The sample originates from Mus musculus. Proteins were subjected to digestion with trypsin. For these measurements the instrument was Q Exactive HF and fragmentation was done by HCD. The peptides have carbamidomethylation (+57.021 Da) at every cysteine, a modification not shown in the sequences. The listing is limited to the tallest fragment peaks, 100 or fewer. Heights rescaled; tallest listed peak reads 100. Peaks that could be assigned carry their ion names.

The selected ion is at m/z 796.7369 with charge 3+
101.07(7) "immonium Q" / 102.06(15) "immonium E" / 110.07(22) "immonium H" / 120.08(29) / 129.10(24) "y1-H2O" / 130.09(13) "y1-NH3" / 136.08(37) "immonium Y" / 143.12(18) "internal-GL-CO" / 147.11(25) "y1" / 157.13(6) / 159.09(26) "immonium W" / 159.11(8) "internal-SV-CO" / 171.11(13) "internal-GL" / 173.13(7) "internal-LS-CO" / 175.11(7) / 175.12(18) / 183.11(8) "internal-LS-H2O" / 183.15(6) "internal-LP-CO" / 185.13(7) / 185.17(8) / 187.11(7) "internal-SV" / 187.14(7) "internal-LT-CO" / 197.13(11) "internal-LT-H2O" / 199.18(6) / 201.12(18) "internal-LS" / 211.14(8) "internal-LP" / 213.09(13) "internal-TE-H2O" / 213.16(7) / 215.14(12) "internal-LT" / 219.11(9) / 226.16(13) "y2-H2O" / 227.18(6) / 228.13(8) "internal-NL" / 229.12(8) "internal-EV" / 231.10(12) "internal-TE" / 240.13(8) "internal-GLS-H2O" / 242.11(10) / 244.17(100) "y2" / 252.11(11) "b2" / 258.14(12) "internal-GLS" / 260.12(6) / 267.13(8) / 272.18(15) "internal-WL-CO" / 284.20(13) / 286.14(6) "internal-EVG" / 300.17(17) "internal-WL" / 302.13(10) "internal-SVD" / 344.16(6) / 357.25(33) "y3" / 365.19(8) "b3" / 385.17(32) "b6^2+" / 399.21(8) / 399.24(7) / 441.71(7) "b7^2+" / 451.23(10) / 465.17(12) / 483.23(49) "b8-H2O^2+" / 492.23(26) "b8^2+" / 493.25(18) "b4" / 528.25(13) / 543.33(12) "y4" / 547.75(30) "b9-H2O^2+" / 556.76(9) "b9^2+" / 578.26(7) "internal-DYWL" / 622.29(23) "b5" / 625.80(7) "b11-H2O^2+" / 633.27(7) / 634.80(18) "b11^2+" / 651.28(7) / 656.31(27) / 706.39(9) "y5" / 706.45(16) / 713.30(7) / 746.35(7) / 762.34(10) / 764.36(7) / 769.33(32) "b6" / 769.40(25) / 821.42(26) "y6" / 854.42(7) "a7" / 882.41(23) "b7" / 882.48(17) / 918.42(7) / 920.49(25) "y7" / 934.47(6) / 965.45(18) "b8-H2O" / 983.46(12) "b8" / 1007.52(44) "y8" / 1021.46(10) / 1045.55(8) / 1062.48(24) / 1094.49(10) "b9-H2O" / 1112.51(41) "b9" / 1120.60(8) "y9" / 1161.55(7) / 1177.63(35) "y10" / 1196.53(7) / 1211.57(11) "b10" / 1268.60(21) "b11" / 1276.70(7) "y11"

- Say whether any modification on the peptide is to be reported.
  Yes. Modification list: oxidation on M6.

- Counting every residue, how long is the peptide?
  20 amino acid residues.

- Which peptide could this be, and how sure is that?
  HNLQEM[Oxidation]LTEVGLSVDYWLPK - 99%

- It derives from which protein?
  Interferon-induced very large GTPase 1 (Gvin1, Q80SU7), residues 19 to 38; number of other genes with the same peptide: 1.